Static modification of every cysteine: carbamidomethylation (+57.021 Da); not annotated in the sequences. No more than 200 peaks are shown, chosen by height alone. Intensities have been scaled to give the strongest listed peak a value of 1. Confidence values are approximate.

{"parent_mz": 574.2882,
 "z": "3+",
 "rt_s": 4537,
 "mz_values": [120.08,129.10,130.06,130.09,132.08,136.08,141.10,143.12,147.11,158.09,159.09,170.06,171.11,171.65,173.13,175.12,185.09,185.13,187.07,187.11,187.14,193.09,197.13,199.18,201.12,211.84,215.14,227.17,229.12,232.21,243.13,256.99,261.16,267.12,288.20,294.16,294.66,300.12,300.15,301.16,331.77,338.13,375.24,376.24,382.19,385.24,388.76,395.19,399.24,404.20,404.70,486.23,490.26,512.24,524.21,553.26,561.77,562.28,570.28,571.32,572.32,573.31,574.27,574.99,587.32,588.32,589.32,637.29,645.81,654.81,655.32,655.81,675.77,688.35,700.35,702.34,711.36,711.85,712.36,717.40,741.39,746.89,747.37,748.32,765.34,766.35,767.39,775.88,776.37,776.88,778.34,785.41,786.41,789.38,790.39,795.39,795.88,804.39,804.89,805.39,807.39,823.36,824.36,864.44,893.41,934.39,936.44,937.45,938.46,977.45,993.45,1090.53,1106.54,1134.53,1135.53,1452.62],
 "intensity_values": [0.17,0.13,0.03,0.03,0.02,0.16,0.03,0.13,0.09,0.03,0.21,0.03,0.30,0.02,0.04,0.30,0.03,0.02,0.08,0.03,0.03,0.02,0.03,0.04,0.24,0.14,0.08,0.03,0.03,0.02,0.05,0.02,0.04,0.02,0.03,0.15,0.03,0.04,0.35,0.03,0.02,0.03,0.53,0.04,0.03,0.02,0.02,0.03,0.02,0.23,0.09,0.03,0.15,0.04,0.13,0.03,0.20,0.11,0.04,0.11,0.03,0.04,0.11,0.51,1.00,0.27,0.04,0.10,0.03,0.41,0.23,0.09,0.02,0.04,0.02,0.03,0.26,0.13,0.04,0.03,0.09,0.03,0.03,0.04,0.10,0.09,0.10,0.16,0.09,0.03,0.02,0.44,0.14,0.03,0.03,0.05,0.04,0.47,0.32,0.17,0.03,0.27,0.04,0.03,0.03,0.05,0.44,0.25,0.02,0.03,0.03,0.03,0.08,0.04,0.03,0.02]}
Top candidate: LGELWVTDPTPDSLR, carrying a sodium ion in place of a proton (+21.982 Da) at an undetermined site (prob. 90%)
From protein: Tenascin-X (TNXB, P22105)
Precursor neutral mass: 1719.843 Da
Identified fragments: 587.32 -> y5; 375.24 -> y3; 804.39 -> y14^2; 785.41 -> y7; 936.44 -> b8; 654.81 -> y11^2; 300.15 -> b3; 804.89 -> y14^2 isotope; 175.12 -> y1; 171.11 -> b2; 588.32 -> y5 isotope; 711.36 -> y12^2; 937.45 -> b8 isotope; 201.12 -> int. VT; 655.32 -> y11^2 isotope; 159.09 -> immonium W; 561.77 -> y10^2; 805.39 -> y14^2 2nd isotope; 775.88 -> y13^2; 294.16 -> y5^2; 490.26 -> y4; 711.85 -> y12^2 isotope; 143.12 -> a2; 524.21 -> int. WVTD[+21.9819]; 562.28 -> y10^2 isotope; 655.81 -> y11^2 2nd isotope; 776.37 -> y13^2 isotope; 187.07 -> int. GE; 215.14 -> int. EL-28; 243.13 -> int. EL; 795.39 -> y14-18^2; 570.28 -> y5-17; 512.24 -> y9^2; 712.36 -> y12^2 2nd isotope; 589.32 -> y5 2nd isotope; 376.24 -> y3 isotope; 1134.53 -> b10; 173.13 -> int. VT-28; 300.12 -> int. PDS; 795.88 -> y14-17^2; 688.35 -> y6; 702.34 -> y12-18^2; 338.13 -> int. VTD[+21.9819]; 294.66 -> y5^2 isotope; 288.20 -> y2; 1135.53 -> b10 isotope; 158.09 -> y1-17; 645.81 -> y11-18^2; 553.26 -> y10-17^2; 486.23 -> int. GELW; 776.88 -> y13^2 2nd isotope; 938.46 -> b8 2nd isotope; 399.24 -> int. LWV

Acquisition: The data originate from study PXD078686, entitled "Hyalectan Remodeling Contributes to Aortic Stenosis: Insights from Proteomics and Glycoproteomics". The sample was sourced from Homo sapiens. Conditions of this sample: material: aortic valve leaflet; extract: 4 M guanidine hydrochloride extract (core matrisome), deglycosylated. Peptides were generated by digestion with trypsin. Spectra were acquired by HCD fragmentation; the instrument was Q Exactive HF.